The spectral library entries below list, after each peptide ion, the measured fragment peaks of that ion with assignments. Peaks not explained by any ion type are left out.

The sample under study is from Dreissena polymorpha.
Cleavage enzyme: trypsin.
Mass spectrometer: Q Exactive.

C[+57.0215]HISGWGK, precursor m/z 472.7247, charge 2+
84.081|797 "K-NH3 immonium"
86.097|478 "L/I immonium"
101.108|55 "K immonium"
110.072|284 "H immonium"
129.102|1000 "y1-H2O+"
130.086|256 "y1-NH3+"
133.043|65 "a1+"
147.113|333 "y1+"
159.091|174 "W immonium"
186.124|80 "y2-H2O+"
187.107|27 "y2-NH3+"
204.134|232 "y2+"
258.145|56 "int. ISG"
270.102|72 "a2+"
280.086|35 "b2-H2O+"
298.096|363 "b2+"
390.211|61 "y3+"
392.708|153 "y7++"
411.179|129 "b3+"
447.235|34 "y4+"
534.266|166 "y5+"
647.353|142 "y6+"
Est. probability: 99%